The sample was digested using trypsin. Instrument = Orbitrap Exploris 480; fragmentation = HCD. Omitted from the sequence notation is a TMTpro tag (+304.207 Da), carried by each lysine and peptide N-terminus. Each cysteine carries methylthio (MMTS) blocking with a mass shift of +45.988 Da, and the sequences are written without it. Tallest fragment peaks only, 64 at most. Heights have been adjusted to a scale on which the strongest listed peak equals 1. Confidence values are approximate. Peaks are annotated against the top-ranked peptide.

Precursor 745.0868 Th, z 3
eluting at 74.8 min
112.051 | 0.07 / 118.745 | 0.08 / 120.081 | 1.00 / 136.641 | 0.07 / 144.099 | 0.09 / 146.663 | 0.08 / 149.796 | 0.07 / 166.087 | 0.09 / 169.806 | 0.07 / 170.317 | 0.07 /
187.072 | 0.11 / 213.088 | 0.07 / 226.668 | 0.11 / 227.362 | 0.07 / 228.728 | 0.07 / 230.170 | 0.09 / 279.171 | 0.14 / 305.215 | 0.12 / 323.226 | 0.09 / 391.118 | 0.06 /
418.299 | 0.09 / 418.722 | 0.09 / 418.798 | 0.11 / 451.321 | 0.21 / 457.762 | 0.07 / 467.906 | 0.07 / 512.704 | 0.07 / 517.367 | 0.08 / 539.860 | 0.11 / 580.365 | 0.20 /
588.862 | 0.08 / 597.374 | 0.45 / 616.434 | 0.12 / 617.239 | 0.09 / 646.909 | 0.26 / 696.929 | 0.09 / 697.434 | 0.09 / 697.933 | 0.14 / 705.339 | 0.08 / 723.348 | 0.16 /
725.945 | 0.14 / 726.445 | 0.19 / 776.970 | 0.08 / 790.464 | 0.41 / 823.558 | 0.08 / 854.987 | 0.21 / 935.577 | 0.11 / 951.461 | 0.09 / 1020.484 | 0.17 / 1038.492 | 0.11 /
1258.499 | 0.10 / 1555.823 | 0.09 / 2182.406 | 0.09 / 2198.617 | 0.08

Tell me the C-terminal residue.
F, that is, phenylalanine.

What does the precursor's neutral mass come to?
2232.239 Da, where the mass equals 3 times (m/z − 1.00728).

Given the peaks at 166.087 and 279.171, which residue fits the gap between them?
The match is leucine or isoleucine (L/I): gap 113.084, residue mass 113.084.

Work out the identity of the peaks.
immonium F 120.081
b5^2 597.374
b9^2 790.464
b6^2 646.909
b10^2 854.987
b8^2+i 726.445
b7^2+i 697.933
b8^2 725.945
y2 279.171
cleaved tag 305.215
b4^2 539.860
b2^2 418.798
internal-GE 187.072
b7^2 697.434
y1 166.087
b5-17^2 588.862

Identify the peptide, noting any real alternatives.
KVLEDVTGEEFVLF (confidence 0.99)

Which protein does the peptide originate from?
Apoptosis inhibitor 5 (API5, Q9BZZ5), residues 181 to 194.